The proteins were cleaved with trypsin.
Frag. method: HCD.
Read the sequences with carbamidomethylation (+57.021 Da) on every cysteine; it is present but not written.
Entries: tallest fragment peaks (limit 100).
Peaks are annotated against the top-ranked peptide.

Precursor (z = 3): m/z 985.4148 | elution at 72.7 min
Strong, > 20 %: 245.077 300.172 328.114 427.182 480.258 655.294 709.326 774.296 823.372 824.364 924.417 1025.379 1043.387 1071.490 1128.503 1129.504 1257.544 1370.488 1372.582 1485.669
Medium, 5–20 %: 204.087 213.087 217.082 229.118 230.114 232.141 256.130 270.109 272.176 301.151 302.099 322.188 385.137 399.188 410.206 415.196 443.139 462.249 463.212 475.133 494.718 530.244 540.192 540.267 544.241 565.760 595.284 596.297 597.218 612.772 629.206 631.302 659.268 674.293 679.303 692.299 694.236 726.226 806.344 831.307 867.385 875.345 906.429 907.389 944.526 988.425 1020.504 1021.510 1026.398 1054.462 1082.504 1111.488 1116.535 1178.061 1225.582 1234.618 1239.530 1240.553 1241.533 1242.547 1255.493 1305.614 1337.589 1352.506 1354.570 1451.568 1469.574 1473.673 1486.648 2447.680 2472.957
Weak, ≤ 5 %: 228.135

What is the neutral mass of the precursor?
The m/z less the proton mass (1.00728), all multiplied by 3, is 2953.223 Da.

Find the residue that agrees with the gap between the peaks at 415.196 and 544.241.
The residue matching the gap of 129.045 is glutamate (E), residue mass 129.043.

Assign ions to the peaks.
m/z 322.188: y2
m/z 480.258: y4
m/z 595.284: y5
m/z 709.326: y6
m/z 823.372: y7
m/z 924.417: y8
m/z 1071.490: y9
m/z 1128.503: y10
m/z 1257.544: y11
m/z 1372.582: y12
m/z 1485.669: y13
m/z 300.172: b2
m/z 415.196: b3
m/z 544.241: b4
m/z 659.268: b5
m/z 774.296: b6
m/z 831.307: b7
m/z 1043.387: b9
m/z 1255.493: b11
m/z 1370.488: b12
m/z 1469.574: b13
m/z 462.249: y4-H2O
m/z 692.299: y6-NH3
m/z 806.344: y7-NH3
m/z 907.389: y8-NH3
m/z 1054.462: y9-NH3
m/z 1111.488: y10-NH3
m/z 1239.530: y11-H2O
m/z 1354.570: y12-H2O
m/z 1025.379: b9-H2O
m/z 1352.506: b12-H2O
m/z 1451.568: b13-H2O
m/z 272.176: a2
m/z 213.087: internal-PD
m/z 217.082: internal-DE-CO
m/z 229.118: internal-LD
m/z 245.077: internal-DE
m/z 270.109: internal-DGP
m/z 302.099: internal-DEG
m/z 328.114: internal-DPD
m/z 385.137: internal-DDGP
m/z 427.182: internal-PDDV
m/z 443.139: internal-DPDD
m/z 475.133: internal-DEDD
m/z 540.192: internal-PDPDD
m/z 540.267: internal-PDDVL
m/z 655.294: internal-PDDVLD
m/z 1129.504: y10 iso1

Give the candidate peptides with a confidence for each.
LWDEDDGPDPDDVLDEGFTNNDGTFR
How sure: confident